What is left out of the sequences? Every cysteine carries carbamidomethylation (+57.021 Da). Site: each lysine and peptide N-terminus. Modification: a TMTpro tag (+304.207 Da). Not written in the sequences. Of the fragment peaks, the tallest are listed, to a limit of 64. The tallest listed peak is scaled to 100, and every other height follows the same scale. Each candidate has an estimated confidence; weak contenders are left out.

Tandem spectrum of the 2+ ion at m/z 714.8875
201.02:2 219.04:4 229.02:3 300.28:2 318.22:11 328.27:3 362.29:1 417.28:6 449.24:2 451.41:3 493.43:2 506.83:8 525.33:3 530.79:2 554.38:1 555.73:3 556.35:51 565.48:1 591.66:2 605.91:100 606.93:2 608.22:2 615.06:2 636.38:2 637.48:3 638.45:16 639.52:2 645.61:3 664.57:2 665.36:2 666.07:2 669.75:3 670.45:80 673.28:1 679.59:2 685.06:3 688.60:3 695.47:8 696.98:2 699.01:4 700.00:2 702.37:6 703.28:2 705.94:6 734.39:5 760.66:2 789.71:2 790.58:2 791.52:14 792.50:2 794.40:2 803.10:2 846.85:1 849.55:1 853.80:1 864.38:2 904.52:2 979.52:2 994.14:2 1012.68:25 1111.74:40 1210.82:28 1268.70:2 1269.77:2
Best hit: GYLGPGYVVEA
Match probability: 0.99
Mods: only the fixed ones | Chemical formula: C61[13C]7H102N12[15N]2O19 | Monoisotopic mass: 1427.7621 Da | Matched intensity: 34% | Cleavages seen: 8 of 10 | Protein match: DNA topoisomerase 1 (topA, A0A5P2AUA5) | Residues: 28-38 | Species: Streptomyces venezuelae | Neutral mass: 1427.760 Da
Peak labels: 219.04 [y_2 +EA]; 318.22 [y_3 +V]; 417.28 [y_4 +V]; 637.48 [y_6 +GY]; 734.39 [y_7 +P]; 791.52 [y_8 +G]; 904.52 [y_9 +L]; 525.33 [b_2 +GY]; 638.45 [b_3 +L]; 695.47 [b_4 +G]; 849.55 [b_6 +PG]; 1012.68 [b_7 +Y]; 1111.74 [b_8 +V]; 1210.82 [b_9 +V]; 705.94 [prec-H2O(2+)]; 639.52 [b_3+i]

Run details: The sample was prepared from Streptomyces venezuelae. Recorded for this sample: strain: NRRL B-65442; material: mycelium from agar colonies; time: 5 days; mixed channels: wild type and mtrA deletion, each on MYM agar and R2YE agar; genome: NZ_CP018074.1. Digest: trypsin. Fragment spectra were generated by CID and measured on Orbitrap Eclipse. Fragment m/z values are accurate only to about 0.5.